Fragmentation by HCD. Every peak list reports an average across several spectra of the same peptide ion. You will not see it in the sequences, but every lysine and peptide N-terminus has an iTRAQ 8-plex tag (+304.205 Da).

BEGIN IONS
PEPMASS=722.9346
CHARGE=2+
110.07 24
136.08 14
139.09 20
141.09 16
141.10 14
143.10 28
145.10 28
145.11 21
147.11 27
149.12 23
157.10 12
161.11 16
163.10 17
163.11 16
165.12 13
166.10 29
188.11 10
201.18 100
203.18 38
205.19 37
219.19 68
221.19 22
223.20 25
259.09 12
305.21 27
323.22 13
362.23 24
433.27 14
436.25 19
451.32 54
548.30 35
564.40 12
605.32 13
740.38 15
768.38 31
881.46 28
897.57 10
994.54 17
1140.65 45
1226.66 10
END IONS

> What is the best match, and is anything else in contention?
GADGYLLK (99%)

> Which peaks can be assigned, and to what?
immonium Y = 136.08, cleaved tag = 305.21, b1 = 362.23, b2 = 433.27, y1 = 451.32, b3 = 548.30, y2 = 564.40, b4 = 605.32, a5 = 740.38, b5 = 768.38, b6 = 881.46, y5 = 897.57, b7 = 994.54

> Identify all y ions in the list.
y1, y2 and y5.

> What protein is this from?
Nitrate/nitrite response regulator protein NarP (narP, P31802), residues 102 to 109; the same sequence is also encoded elsewhere (other genes: 1).

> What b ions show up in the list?
b1, b2, b3, b4, b5, b6 and b7.

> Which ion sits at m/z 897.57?
m/z 897.57 represents y5, namely the last 5 residues (GYLLK), charge 1+.